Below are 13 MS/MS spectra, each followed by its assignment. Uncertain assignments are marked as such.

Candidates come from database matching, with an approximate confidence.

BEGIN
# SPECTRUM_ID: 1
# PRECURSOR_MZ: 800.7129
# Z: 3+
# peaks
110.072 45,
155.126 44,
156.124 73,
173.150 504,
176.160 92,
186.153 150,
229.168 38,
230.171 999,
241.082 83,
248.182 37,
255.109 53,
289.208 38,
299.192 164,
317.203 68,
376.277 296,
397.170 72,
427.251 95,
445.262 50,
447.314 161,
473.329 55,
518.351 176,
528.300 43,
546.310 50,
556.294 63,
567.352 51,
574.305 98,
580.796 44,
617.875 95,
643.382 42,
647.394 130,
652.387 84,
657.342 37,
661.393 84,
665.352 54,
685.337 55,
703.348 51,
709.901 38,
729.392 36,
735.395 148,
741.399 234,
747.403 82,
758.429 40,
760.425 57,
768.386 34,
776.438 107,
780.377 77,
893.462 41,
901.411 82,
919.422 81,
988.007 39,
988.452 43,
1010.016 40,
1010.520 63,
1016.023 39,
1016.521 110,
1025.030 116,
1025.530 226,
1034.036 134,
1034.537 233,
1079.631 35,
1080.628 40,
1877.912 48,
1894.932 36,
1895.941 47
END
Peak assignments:
cleaved tag 230.171
a1 289.208
b1 317.203
y1 376.277
b2-H2O 427.251
b2 445.262
y2 447.314
y3 518.351
a3 546.310
b3-H2O 556.294
y6++ 567.352
b3 574.305
y7++ 617.875
y4 647.394
y8-H3PO4++ 652.387
b4-H2O 685.337
b4 703.348
y9-H3PO4++ 709.901
y5-H2O 758.429
y5 776.438
b6-H3PO4 901.411
Potential peptides:
* (tmt)-SQEET(ph)DS(ph)TK(tmt)EEAAK(tmt) - 0.65
* (tmt)-SQEET(ph)DST(ph)K(tmt)EEAAK(tmt) - 0.20
* (tmt)-S(ph)QEETDS(ph)TK(tmt)EEAAK(tmt) - 0.05
Protein: Secretogranin-3 (Scg3, P47867)
Protein positions: 365-378
Precursor neutral mass: 2399.117 Da

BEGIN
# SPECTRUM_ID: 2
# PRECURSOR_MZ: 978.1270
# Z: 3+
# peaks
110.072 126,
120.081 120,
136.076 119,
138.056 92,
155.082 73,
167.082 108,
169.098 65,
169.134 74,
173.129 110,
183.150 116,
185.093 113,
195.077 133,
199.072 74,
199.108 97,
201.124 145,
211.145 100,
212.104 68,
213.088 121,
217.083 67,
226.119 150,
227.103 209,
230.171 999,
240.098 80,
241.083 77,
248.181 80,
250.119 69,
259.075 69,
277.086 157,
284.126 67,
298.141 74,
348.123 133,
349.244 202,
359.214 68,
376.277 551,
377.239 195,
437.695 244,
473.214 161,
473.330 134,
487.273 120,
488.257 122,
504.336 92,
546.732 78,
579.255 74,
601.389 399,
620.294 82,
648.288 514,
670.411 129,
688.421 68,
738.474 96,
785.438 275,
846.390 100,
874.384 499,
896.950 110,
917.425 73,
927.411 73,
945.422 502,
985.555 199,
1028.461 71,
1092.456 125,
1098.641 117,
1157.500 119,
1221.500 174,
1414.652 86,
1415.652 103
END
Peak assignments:
cleaved tag 230.171
int(PEA) 298.141
int(EAM(ox)) 348.123
b1 359.214
y1 376.277
b2 488.257
y2 504.336
y3 601.389
a3 620.294
b3 648.288
y4-H3PO4 670.411
y5-H3PO4 785.438
a5 846.390
b5 874.384
a6 917.425
b6-H2O 927.411
b6 945.422
y7-H3PO4 985.555
b7-CH4SO 1028.461
b7 1092.456
y8-H3PO4 1098.641
b8-CH4SO 1157.500
b8 1221.500
Potential peptides:
* (tmt)-EEC(cam)PEAM(ox)EVETSVISIDS(ph)PQK(tmt) - 0.90
* (tmt)-EEC(cam)PEAM(ox)EVETSVIS(ph)IDSPQK(tmt) - 0.05
Formula: C114[13C]8H201N26[15N]2O48PS2
Matched intensity: 55%
Protein: TP53-binding protein 1 (Tp53bp1, P70399)
Protein positions: 702-722
Precursor neutral mass: 2931.359 Da
Order taken from the database: P4-E5, V9-S18

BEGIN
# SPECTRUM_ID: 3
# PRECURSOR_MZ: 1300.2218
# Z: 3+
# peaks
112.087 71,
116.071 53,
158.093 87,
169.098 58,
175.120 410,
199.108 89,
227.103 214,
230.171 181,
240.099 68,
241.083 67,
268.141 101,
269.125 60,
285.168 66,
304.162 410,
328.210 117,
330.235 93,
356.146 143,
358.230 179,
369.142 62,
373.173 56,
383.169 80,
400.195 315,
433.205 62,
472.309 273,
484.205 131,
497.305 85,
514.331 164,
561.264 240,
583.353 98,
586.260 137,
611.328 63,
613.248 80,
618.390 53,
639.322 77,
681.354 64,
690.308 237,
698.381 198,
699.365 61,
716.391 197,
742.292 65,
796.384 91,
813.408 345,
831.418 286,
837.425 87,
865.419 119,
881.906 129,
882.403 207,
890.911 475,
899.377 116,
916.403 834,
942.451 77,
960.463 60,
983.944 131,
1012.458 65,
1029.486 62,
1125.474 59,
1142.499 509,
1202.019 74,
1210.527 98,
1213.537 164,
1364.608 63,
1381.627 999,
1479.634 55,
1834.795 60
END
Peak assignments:
Imm-R-NH3 112.087
y1-NH3 158.093
int(PA) 169.098
y1 175.120
int(PE-CO) 199.108
int(PE) 227.103
cleaved tag 230.171
int(QR) 285.168
y2 304.162
a1 330.235
int(EPE) 356.146
b1 358.230
int(PSTS) 373.173
int(DQR) 400.195
y3 433.205
int(PEEQ) 484.205
b2-NH3 497.305
b2 514.331
y4 561.264
b3-H2O 583.353
int(PEEQE) 613.248
y5 690.308
b4-H2O 698.381
b4-NH3 699.365
b4 716.391
int(PEEQEE) 742.292
b5-H2O 813.408
b5 831.418
y15-H2O++ 881.906
y15-NH3++ 882.403
y15++ 890.911
y7-NH3 899.377
y7 916.403
b6-H2O 942.451
b6 960.463
y17++ 983.944
b7-H3PO4 1029.486
y9-NH3 1125.474
y9 1142.499
b21-H3PO4++ 1210.527
y10 1213.537
y12-NH3 1364.608
y12 1381.627
y13-NH3 1479.634
b16-H3PO4 1834.795
Potential peptides:
* (tmt)-QRSDDES(ph)PSTSSGSSDADQRDPAAPEPEEQEER - 0.65
* (tmt)-QRSDDESPS(ph)TSSGSSDADQRDPAAPEPEEQEER - 0.10
* (tmt)-QRSDDESPSTS(ph)SGSSDADQRDPAAPEPEEQEER - 0.05
* (tmt)-QRSDDESPSTSS(ph)GSSDADQRDPAAPEPEEQEER - 0.05
Protein: Ubiquitin-conjugating enzyme E2 E3 (Ube2e3, P52483)
Protein positions: 6-38
Precursor neutral mass: 3897.644 Da

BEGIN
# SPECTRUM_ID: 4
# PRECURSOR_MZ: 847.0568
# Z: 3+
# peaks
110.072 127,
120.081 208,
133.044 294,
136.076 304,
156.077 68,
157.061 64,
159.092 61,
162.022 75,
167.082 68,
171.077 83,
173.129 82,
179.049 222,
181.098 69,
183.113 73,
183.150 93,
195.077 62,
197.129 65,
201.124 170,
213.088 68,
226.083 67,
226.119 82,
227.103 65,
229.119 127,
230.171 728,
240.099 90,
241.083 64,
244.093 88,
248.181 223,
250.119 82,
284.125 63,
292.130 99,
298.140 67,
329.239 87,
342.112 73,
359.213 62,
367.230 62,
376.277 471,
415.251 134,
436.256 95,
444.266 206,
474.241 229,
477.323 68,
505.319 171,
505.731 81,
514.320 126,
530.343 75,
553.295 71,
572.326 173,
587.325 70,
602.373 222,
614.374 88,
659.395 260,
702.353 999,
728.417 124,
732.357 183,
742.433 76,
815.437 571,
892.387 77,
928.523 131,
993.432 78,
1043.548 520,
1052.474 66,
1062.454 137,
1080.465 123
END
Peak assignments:
cleaved tag 230.171
int(GPE) 284.125
b1 359.213
y1 376.277
b2 474.241
y2 505.319
b3 587.325
y3 602.373
y4 659.395
b4 702.353
y5-H3PO4 728.417
b5 815.437
b6 928.523
b7 1043.548
Potential peptides:
* (tmt)-EDLDLIDLSSDS(ph)TS(ph)GPEK(tmt) - 0.30
* (tmt)-EDLDLIDLSS(ph)DSTS(ph)GPEK(tmt) - 0.20
* (tmt)-EDLDLIDLS(ph)SDSTS(ph)GPEK(tmt) - 0.20
* (tmt)-EDLDLIDLSSDST(ph)S(ph)GPEK(tmt) - 0.15
Protein: Protein unc-79 homolog (Unc79, Q0KK59)
Protein positions: 1604-1621
Precursor neutral mass: 2538.149 Da

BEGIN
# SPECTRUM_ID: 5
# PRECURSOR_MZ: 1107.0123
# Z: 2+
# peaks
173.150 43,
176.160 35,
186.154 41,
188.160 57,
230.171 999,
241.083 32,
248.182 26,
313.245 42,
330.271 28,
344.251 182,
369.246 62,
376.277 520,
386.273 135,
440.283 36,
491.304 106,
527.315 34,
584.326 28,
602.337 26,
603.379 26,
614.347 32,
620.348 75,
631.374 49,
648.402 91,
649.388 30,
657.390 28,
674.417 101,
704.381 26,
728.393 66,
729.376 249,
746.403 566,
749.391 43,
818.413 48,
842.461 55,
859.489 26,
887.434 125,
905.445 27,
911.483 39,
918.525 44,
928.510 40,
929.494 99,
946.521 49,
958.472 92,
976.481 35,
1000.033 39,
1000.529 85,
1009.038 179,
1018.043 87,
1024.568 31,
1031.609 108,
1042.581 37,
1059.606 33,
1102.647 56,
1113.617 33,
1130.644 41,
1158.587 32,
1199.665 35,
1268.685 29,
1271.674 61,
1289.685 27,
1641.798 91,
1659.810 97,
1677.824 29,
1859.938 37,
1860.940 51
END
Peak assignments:
cleaved tag 230.171
y1 376.277
b1 386.273
b2-NH3 440.283
y2 491.304
b3-NH3 527.315
y3-H2O 602.337
a4 603.379
b4-NH3 614.347
y3 620.348
b4 631.374
b5-H2O 728.393
b5-NH3 729.376
b5 746.403
y4 749.391
y5-H3PO4 818.413
b6-NH3 842.461
b6 859.489
a7 918.525
b7-H2O 928.510
b7-NH3 929.494
b7 946.521
a8 1031.609
b8-NH3 1042.581
b8 1059.606
a9 1102.647
b9-NH3 1113.617
b9 1130.644
b10-H3PO4 1199.665
Potential peptides:
* (tmt)-RASSDLSIAS(ph)S(ph)EEDK(tmt) - 0.99
Formula: C79[13C]8H149N21[15N]2O39P2
Matched intensity: 64%
Protein: STE20-like serine/threonine-protein kinase (Slk, O54988)
Protein positions: 338-352
Precursor neutral mass: 2212.010 Da
Order taken from the database: A2-S4

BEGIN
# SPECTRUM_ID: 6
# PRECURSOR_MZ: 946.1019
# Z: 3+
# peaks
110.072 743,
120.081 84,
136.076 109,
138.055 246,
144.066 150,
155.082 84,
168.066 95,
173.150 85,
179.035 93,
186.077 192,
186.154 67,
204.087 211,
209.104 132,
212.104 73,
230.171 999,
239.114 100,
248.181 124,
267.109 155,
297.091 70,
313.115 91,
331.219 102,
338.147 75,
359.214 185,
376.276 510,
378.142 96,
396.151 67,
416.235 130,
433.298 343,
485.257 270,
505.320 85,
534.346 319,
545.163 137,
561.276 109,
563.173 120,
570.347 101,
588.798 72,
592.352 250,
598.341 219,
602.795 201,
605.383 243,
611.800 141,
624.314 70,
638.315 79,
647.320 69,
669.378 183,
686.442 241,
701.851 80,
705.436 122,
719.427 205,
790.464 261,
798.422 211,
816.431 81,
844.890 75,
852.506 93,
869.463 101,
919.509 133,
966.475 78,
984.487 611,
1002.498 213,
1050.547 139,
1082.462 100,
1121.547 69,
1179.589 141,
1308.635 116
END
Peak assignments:
Imm-H 110.072
int(AH) 209.104
cleaved tag 230.171
int(HT) 239.114
int(HE) 267.109
a1 331.219
int(AHE) 338.147
b1 359.214
y1 376.276
int(HEE-H2O) 378.142
int(HEE) 396.151
b2 416.235
y2 433.298
b3-H3PO4 485.257
y3 534.346
b9-H3PO4++ 561.276
b4-H3PO4 598.341
y4 605.383
b10-H3PO4++ 611.800
b11-H3PO4++ 647.320
b5-H3PO4 669.378
y5 719.427
y6 790.464
b6-H3PO4 798.422
b14-H3PO4++ 844.890
b7-H3PO4 869.463
y7 919.509
b8-H3PO4 984.487
y8 1050.547
b8 1082.462
b9-H3PO4 1121.547
y9 1179.589
y10 1308.635
Potential peptides:
* (tmt)-EGS(ph)LAEADHTAHEEMEANATGK(tmt) - 0.99
Formula: C108[13C]8H185N30[15N]2O46PS
Matched intensity: 66%
Protein: SAFB-like transcription modulator (Sltm, Q8CH25)
Protein positions: 215-236
Precursor neutral mass: 2835.284 Da
Order taken from the database: S3-D8, H9-H12

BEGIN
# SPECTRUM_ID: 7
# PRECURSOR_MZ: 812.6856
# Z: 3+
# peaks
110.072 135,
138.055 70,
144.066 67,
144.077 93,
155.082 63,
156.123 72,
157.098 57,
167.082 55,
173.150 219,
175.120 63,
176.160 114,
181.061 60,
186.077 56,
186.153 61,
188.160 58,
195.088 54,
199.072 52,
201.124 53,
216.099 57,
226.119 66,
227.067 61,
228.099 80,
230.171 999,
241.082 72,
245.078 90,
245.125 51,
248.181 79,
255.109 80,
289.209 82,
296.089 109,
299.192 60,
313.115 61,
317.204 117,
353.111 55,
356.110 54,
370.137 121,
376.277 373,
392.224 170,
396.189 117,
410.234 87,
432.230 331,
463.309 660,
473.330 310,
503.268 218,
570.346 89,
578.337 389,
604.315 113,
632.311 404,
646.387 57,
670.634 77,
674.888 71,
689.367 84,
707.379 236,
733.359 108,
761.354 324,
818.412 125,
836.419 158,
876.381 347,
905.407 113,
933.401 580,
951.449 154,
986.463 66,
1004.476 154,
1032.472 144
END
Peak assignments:
int(GV) 157.098
int(VT) 201.124
int(ED-H2O) 227.067
cleaved tag 230.171
int(ED) 245.078
a1 289.209
b1 317.204
y1 376.277
b2 432.230
y2 463.309
b3 503.268
y3 578.337
a4 604.315
b4 632.311
y4-H2O 689.367
y4 707.379
a5 733.359
b5 761.354
y5-H2O 818.412
y5 836.419
b6 876.381
a7 905.407
b7 933.401
y6 951.449
a8 1004.476
b8 1032.472
Potential peptides:
* (tmt)-SDAEEDGVTGS(ph)QDEEDSK(tmt) - 0.55
* (tmt)-SDAEEDGVT(ph)GSQDEEDSK(tmt) - 0.40
Protein: Calnexin (Canx, P35564)
Protein positions: 553-570
Precursor neutral mass: 2435.035 Da

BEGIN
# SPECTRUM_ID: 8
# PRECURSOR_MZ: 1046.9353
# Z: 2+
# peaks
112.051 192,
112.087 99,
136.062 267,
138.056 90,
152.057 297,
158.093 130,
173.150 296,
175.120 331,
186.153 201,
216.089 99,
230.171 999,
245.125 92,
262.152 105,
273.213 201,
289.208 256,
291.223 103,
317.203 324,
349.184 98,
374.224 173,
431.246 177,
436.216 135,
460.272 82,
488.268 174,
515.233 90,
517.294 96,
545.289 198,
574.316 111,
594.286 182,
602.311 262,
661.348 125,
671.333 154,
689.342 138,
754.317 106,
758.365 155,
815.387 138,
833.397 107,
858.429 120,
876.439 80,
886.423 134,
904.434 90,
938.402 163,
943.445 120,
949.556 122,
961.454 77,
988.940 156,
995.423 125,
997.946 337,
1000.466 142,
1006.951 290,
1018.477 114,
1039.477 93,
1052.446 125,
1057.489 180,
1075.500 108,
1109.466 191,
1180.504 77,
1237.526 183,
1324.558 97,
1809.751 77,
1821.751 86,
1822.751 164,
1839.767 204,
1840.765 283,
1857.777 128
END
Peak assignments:
Imm-R-NH3 112.087
y1-NH3 158.093
y1 175.120
cleaved tag 230.171
y2-NH3 245.125
y2 262.152
a1 289.208
b1 317.203
y3 349.184
b2 374.224
b3 431.246
y4 436.216
a4 460.272
b4 488.268
a5 517.294
b5 545.289
a6 574.316
y6 594.286
b6 602.311
a7 661.348
b7-H2O 671.333
b7 689.342
y7 754.317
b8-H3PO4 758.365
b9-H3PO4 815.387
b10-H3PO4 886.423
y9 938.402
b11-H3PO4 943.445
y10 995.423
precursor-H3PO4++ 997.946
b12-H3PO4 1000.466
y11 1052.446
b13-H3PO4 1057.489
y12 1109.466
y13 1180.504
y14 1237.526
Potential peptides:
* (tmt)-SGGGGGSS(ph)GAGGGPSC(cam)GTSSSR - 0.60
* (tmt)-SGGGGGS(ph)SGAGGGPSC(cam)GTSSSR - 0.40
Protein: Signal peptidase complex subunit 2 (Spcs2, Q9CYN2)
Protein positions: 11-32
Precursor neutral mass: 2091.856 Da

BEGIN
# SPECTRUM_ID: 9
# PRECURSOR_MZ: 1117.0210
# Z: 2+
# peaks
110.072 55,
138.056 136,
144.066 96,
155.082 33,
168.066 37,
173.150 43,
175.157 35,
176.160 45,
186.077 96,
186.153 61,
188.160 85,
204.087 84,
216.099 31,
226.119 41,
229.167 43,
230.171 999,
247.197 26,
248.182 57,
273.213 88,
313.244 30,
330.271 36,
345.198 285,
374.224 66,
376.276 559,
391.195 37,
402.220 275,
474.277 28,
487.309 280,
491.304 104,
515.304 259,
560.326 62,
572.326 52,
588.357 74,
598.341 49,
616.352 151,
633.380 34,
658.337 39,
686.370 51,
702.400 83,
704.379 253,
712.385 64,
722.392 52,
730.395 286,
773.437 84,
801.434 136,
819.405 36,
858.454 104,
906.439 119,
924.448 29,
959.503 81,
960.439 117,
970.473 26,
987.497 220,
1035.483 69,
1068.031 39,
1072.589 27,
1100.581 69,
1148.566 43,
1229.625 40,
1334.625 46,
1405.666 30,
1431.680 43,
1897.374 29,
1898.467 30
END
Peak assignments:
int(TN) 216.099
cleaved tag 230.171
b1 345.198
a2 374.224
y1 376.276
b2 402.220
y2-NH3 474.277
a3 487.309
y2 491.304
b3 515.304
y3-H3PO4 560.326
a4 588.357
b4-H2O 598.341
b4 616.352
a5 702.400
y5-H3PO4 704.379
b5-H2O 712.385
b5 730.395
a6 773.437
b6 801.434
y6-H3PO4 819.405
b7 858.454
y7-H3PO4 906.439
a8 959.503
b8-NH3 970.473
b8 987.497
y8-H3PO4 1035.483
precursor-H3PO4++ 1068.031
a9 1072.589
b9 1100.581
y9-H3PO4 1148.566
b10 1229.625
y11-H3PO4 1334.625
y12-H3PO4 1405.666
b12 1431.680
Potential peptides:
* (tmt)-DGLTNAGELESDSGS(ph)DK(tmt) - 0.80
* (tmt)-DGLTNAGELESDS(ph)GSDK(tmt) - 0.15
Protein: Polycomb complex protein BMI-1 (Bmi1, P25916)
Protein positions: 239-255
Precursor neutral mass: 2232.027 Da

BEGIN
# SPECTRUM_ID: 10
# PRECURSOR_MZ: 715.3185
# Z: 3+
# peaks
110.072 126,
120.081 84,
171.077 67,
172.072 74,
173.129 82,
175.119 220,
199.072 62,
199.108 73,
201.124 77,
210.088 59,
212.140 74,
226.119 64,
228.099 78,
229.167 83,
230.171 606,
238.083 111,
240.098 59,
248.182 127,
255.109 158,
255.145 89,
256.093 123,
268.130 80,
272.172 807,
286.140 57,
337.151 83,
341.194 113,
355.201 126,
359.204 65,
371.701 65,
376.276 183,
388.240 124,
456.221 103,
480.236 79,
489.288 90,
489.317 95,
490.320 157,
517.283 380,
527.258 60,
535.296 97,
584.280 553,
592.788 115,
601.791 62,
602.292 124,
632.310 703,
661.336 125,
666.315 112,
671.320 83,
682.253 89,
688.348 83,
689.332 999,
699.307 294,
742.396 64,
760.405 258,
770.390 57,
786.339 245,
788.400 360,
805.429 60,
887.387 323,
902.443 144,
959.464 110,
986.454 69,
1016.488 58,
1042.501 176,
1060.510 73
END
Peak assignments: none made
Potential peptides: no reliable match
Precursor neutral mass: 2142.934 Da

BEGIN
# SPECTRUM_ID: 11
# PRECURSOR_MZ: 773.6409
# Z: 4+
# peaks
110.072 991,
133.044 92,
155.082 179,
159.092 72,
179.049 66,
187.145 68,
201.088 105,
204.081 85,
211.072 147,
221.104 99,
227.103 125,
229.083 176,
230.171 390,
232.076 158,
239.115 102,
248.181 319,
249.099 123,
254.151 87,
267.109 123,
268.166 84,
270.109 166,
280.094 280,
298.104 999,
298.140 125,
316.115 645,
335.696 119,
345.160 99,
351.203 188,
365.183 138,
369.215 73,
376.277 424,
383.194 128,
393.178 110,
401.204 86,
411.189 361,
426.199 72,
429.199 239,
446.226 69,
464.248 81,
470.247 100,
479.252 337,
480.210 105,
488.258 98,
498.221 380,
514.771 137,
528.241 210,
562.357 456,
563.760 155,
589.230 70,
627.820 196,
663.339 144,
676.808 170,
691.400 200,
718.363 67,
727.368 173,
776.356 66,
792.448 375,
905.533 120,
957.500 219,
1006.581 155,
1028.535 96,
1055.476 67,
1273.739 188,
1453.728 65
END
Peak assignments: none made
Potential peptides: no peptide assigned
Precursor neutral mass: 3090.534 Da

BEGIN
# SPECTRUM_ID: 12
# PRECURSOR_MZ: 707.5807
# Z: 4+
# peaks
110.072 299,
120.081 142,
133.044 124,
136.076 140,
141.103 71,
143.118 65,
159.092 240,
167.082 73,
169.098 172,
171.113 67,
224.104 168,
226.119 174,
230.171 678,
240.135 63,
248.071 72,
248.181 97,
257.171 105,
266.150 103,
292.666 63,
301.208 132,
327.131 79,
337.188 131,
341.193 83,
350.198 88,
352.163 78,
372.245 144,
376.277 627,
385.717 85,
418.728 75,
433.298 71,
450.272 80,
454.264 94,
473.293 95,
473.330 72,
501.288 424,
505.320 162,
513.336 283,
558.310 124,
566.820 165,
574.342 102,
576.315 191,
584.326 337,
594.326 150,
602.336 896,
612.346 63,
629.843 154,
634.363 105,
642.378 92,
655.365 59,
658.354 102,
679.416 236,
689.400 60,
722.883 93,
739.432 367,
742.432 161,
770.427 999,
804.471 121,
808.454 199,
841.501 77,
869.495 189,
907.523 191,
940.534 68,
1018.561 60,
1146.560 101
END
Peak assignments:
Imm-H 110.072
Imm-C(cam) 133.044
int(PA-CO) 141.103
int(AV-CO) 143.118
Imm-W 159.092
int(PA) 169.098
int(AV) 171.113
int(PQ) 226.119
cleaved tag 230.171
int(SC(cam)) 248.071
y2++ 257.171
b1 301.208
b2 372.245
y1 376.277
y6-H3PO4++ 454.264
a3 473.293
b3 501.288
y2 513.336
y8-H3PO4++ 566.820
a4 574.342
b4-H2O 584.326
b4 602.336
y3 642.378
y4 739.432
a6 742.432
b6 770.427
y5-H3PO4 808.454
a7 841.501
b7 869.495
y6-H3PO4 907.523
b8 940.534
Potential peptides:
* (tmt)-AAETPAVASC(cam)WS(ph)GPQVS(ph)PEHK(tmt) - 0.60
* (tmt)-AAETPAVAS(ph)C(cam)WSGPQVS(ph)PEHK(tmt) - 0.35
Protein: Serine/arginine repetitive matrix protein 2 (Srrm2, Q8BTI8)
Protein positions: 1253-1273
Precursor neutral mass: 2826.294 Da

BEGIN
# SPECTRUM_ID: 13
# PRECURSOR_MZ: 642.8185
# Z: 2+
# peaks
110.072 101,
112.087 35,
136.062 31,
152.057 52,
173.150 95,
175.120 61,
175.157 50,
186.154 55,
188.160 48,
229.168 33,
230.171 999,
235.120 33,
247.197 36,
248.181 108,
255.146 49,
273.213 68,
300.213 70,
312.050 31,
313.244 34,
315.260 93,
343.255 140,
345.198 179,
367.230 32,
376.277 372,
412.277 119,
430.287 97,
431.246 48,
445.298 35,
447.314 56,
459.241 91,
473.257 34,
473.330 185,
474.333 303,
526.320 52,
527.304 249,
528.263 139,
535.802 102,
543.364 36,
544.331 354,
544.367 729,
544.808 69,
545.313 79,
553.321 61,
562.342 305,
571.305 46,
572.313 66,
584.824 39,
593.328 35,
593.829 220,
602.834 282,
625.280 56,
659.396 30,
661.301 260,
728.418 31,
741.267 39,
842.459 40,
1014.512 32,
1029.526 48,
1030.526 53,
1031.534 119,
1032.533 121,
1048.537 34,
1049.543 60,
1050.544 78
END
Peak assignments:
cleaved tag 230.171
b1 345.198
y1 376.277
y2-NH3 430.287
a2 431.246
y2 447.314
b2 459.241
b3-H3PO4 528.263
y3 544.367
precursor-H3PO4++ 593.829
y4 659.396
y5-H3PO4 728.418
b4 741.267
y6-H3PO4 842.459
Potential peptides:
* (tmt)-DNS(ph)DPAK(tmt) - 0.99
Formula: C45[13C]8H88N11[15N]2O21P
Matched intensity: 40%
Protein: Hepatoma-derived growth factor-related protein 2 (Hdgfl2, Q3UMU9)
Protein positions: 638-644
Precursor neutral mass: 1283.622 Da
Order taken from the database: none

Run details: Sample source (organism): Mus musculus.